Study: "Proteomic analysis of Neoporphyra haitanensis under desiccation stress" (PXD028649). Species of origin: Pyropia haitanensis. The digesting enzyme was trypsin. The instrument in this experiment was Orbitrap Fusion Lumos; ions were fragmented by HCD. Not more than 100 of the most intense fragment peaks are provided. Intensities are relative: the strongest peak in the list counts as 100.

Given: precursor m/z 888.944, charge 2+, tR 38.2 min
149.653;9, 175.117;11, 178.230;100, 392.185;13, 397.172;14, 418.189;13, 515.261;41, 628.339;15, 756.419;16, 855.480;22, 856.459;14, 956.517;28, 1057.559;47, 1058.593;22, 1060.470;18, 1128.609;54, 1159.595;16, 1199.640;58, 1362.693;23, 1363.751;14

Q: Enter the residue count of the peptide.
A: Residue count: 17.

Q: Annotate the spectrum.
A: 175.117 y1 +R; 515.261 y5; 628.339 y6 +L; 855.480 y8 +VQ; 956.517 y9 +T; 1057.559 y10 +T; 1128.609 y11 +A; 1199.640 y12 +A; 1362.693 y13 +Y; 397.172 b4-H2O; 392.185 internal-IDY

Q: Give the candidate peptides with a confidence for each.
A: EGIDYAATTVQLPGGER (prob. 99%)

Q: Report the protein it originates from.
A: Plastid oxygen-evolving enhancer 1 (psbO, Q5I4B6, Pyropia yezoensis), residues 180 to 196; the same sequence is also encoded elsewhere (other genes: 1).

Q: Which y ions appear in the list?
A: y1, y5, y6, y8, y9, y10, y11, y12 and y13.

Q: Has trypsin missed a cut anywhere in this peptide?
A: None present.

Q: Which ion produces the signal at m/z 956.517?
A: m/z 956.517 is labelled y9, which refers to the last 9 residues (TVQLPGGER), charge 1+.